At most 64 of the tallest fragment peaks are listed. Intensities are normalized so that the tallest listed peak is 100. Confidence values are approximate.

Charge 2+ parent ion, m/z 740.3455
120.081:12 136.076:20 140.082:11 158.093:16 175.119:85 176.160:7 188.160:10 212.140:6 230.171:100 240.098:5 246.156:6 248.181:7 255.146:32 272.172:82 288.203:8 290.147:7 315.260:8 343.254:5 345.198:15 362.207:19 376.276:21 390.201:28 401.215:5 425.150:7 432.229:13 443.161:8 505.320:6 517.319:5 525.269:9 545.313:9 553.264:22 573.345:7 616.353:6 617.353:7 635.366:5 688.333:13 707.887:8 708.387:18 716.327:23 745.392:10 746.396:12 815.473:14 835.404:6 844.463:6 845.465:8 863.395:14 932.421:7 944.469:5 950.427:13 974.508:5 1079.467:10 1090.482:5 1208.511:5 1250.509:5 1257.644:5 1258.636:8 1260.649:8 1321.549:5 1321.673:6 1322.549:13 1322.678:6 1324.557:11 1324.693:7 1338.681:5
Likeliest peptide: [TMT6plex]-C[Carbamidomethyl]YYFSEEPR [99%]
Molecular formula: C64[13C]4H95N14[15N]O20S
Calculated mass: 1478.6703 Da
Intensity explained: 60%
Source protein: C-type lectin domain family 2 member L (Clec2l, P0C7M9)
Protein positions: 108-116
Taxon: Mus musculus
Order not fixed by the main ion series: none
Matched peaks: 120.081 -> imm. F; 136.076 -> imm. Y; 158.093 -> y1-NH3; 175.119 -> y1; 230.171 -> intact tag; 255.146 -> y2-NH3; 272.172 -> y2; 362.207 -> a1; 390.201 -> b1; 401.215 -> y3; 525.269 -> a2; 553.264 -> b2; 688.333 -> a3; 716.327 -> b3; 835.404 -> a4; 863.395 -> b4; 932.421 -> b5-H2O; 950.427 -> b5; 1079.467 -> b6; 1090.482 -> y8; 1208.511 -> b7
Probably mixed in: [TMT6plex]-DSLAEVEEK[TMT6plex], charge 2, m/z 739.41; its peaks: 376.276 -> y1; 432.229 -> b2; 505.320 -> y2; 545.313 -> b3; 616.353 -> b4; 745.392 -> b5; 844.463 -> b6

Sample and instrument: organism=Mus musculus. Protease for the digest: trypsin. Instrument used: Orbitrap Fusion Lumos.